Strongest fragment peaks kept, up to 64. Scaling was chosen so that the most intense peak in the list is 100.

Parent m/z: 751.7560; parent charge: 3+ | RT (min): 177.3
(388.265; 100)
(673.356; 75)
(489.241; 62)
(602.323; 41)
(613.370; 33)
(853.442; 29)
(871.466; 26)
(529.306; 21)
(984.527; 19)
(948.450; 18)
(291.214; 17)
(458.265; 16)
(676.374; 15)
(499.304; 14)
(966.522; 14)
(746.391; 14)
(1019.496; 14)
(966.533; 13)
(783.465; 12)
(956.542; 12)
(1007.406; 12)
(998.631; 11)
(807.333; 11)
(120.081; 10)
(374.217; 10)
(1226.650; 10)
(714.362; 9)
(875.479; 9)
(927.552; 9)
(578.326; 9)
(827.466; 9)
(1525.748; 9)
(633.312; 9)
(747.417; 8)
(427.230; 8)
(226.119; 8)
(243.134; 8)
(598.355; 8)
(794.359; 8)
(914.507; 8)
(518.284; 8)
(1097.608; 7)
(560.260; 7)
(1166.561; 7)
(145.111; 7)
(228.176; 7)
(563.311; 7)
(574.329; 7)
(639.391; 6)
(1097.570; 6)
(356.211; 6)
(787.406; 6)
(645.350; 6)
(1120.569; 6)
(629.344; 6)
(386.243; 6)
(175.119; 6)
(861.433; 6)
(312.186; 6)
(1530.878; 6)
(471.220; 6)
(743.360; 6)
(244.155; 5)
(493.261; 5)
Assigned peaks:
- y1, 291.214
- y2, 388.265
- y4, 613.370
- y7, 914.507
- b3, 374.217
- b4, 489.241
- b5, 602.323
- b6, 673.356
- b8, 871.466
- b9, 984.527
- b10, 1097.608
- b11, 1226.650
- y3-NH3, 499.304
- b3-H2O, 356.211
- b4-H2O, 471.220
- b8-H2O, 853.442
- b9-H2O, 966.533
- a5, 574.329
- a9, 956.542
- int PQ, 226.119
- int LE, 243.134
First choice: [iTRAQ4plex]-GTADIAPTILELMGLPQPK[iTRAQ4plex]
Certainty: confident
PTMs: an iTRAQ 4-plex tag on the N-terminus and an iTRAQ 4-plex tag on K19
Molecular formula: C96[13C]6H173N23[15N]2O29S
Precursor mass error: -10.3 ppm
Intensity explained: 57%
Bond coverage: 12 of 18
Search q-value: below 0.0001
From protein: 2,3-bisphosphoglycerate-independent phosphoglycerate mutase (gpmI-1, B7JBS1)
Protein positions: 475-493
Species: Acidithiobacillus ferrooxidans
Neutral mass: 2252.246 Da
Residues whose order the peaks leave open: G1-A3, P7-T8, M13-L15, P16-Q17

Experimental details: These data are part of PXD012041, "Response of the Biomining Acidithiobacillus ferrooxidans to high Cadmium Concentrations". The sample analysed here came from Acidithiobacillus ferrooxidans ATCC 53993. Experimental condition: strain: ATCC 53993; material: cells; itraq mix: control (114), adapted to 100 mM CdSO4 (115), 60 min shock in 75 mM CdSO4 (116). Proteolytic enzyme: trypsin. Spectra were acquired on TripleTOF 5600.